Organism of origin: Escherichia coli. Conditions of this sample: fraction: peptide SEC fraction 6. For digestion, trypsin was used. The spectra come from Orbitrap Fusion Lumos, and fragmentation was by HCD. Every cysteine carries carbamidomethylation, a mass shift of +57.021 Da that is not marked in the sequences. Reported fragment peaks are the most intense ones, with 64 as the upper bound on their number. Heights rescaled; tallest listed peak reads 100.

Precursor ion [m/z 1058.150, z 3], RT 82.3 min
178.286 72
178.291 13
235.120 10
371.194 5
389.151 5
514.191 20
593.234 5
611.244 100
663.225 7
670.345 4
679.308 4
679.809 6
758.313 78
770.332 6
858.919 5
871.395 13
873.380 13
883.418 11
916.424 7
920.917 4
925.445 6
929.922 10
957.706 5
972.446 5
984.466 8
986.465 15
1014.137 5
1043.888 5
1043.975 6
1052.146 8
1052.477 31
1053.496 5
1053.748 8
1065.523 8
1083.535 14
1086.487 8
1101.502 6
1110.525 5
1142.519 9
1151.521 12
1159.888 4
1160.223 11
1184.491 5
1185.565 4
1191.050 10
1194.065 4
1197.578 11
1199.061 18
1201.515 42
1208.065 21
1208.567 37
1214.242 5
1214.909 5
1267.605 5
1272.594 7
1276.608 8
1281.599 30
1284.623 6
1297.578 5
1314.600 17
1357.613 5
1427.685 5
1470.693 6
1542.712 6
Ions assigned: 514.191 y4, 611.244 y5 +P, 758.313 y6 +F, 871.395 y7 +L, 972.446 y8 +T, 1086.487 y9 +N, 1201.515 y10 +D, 1314.600 y11 +I, 1427.685 y12 +L, 1542.712 y13 +D, 371.194 b3 +IQE, 770.332 b6 +MHM, 883.418 b7 +L, 984.466 b8 +T, 1083.535 b9 +V, 1197.578 b10 +N, 1357.613 b11 +C, 679.308 b11++, 1470.693 b12 +L, 873.380 b14++ +CD, 929.922 b15++ +L, 986.465 b16++ +I, 1043.975 b17++ +D, 1151.521 b19++ +NT, 1208.065 b20++ +L, 1281.599 b21++ +F, 593.234 y5-H2O, 1184.491 y10-NH3, 1297.578 y11-NH3, 1065.523 b9-H2O, 920.917 b15-H2O++, 1142.519 b19-H2O++, 1199.061 b20-H2O++, 1272.594 b21-H2O++, 1052.146 precursor-H2O+++, 1052.477 precursor-NH3+++, 235.120 int PH, 389.151 int QEM, 679.809 b11++ 13C, 1208.567 b20++ 13C
Interpretation: IQEMHMLTVNCLCDLIDNTLFPHQDD (99%)
PTMs: only the fixed ones
Molecular formula: C134H210N36O45S4
Source protein: DnaA initiator-associating protein DiaA (diaA, P66818)
Protein positions: 171-196
Neutral mass: 3171.428 Da